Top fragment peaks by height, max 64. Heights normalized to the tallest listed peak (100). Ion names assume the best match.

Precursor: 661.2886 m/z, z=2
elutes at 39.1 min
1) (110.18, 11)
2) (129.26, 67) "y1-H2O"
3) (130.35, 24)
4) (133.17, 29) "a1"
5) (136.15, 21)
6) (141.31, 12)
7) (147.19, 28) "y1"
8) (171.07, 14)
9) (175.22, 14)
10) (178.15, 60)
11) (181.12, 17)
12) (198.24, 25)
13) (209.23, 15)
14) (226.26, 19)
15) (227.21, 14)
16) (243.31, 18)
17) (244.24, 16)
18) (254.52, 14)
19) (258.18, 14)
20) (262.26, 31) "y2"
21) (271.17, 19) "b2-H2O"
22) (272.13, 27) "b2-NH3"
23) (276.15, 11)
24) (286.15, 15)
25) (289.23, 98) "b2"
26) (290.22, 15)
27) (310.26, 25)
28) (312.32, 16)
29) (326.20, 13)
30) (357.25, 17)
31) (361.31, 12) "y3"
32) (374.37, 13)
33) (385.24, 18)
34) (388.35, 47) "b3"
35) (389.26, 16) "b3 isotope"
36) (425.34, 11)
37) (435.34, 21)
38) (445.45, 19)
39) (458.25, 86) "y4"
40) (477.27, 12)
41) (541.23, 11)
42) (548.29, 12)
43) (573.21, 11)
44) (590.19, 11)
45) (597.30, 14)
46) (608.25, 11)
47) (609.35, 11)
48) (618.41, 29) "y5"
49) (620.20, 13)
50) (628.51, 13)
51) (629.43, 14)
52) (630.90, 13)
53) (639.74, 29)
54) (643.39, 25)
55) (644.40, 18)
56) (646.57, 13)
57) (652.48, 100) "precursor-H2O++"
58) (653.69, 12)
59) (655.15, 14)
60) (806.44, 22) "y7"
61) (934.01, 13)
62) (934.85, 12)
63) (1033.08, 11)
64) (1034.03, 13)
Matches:
* C(+57.02)QVGAGMC(+57.02)PVDK (99%)
Precursor error: +0.1 ppm
Share of listed intensity explained: 43%
Bond coverage: 8 of 11
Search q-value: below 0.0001
Measured neutral mass: 1320.563 Da
Residues whose order the peaks leave open: C1-Q2, G4-A5, G6-M7

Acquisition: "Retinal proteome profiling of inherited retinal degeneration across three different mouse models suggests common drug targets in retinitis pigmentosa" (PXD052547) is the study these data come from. Sample source (organism): Mus musculus. Sample conditions: material: retina; genotype: RhoP23H/WT heterozygous; health: retinitis pigmentosa model (autosomal dominant). The peptides come from proteins digested with trypsin. Recorded with HCD fragmentation (instrument: Orbitrap Fusion Lumos). Fragment masses are of low resolution, good to about 0.5 m/z.